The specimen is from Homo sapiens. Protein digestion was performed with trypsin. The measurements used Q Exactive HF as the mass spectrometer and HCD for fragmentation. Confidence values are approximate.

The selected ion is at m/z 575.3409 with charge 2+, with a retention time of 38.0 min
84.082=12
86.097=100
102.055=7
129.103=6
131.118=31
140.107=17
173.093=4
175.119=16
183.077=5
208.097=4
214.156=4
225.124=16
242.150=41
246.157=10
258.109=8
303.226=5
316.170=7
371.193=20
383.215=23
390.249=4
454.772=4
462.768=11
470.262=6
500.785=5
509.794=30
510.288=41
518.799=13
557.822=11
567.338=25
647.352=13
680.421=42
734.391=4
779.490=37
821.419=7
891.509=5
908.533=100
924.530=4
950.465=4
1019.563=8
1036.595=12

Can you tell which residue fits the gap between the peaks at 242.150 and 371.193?
The gap amounts to 129.043; the matching residue is glutamate (E) at residue mass 129.043.

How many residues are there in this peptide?
Its length is 9 residues.

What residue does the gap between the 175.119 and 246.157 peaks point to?
Observed difference: 71.038. Matching residue: alanine (A). Residue mass: 71.037.

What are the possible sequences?
IQEVLK[+56.0262]HAR [very likely]

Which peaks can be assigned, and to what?
86.097 -> imm. L/I; 908.533 -> y(7); 680.421 -> y(5); 510.288 -> y(8)-NH3^2+; 242.150 -> b(2); 779.490 -> y(6); 509.794 -> y(8)-H2O^2+; 567.338 -> y(4); 383.215 -> y(3); 371.193 -> b(3); 225.124 -> b(2)-NH3; 175.119 -> y(1); 518.799 -> y(8)^2+; 1036.595 -> y(8); 246.157 -> y(2); 258.109 -> int. QE; 1019.563 -> y(8)-NH3; 102.055 -> imm. E; 470.262 -> b(4); 891.509 -> y(7)-NH3; 454.772 -> y(7)^2+; 214.156 -> a(2); 390.249 -> y(6)^2+

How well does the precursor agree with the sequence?
The calculated value is m/z 575.3406, and the resulting error is +0.6 ppm.

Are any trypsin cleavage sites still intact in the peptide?
Zero.

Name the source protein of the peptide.
Large ribosomal subunit protein bL20m (MRPL20, Q9BYC9), residues 21 to 29.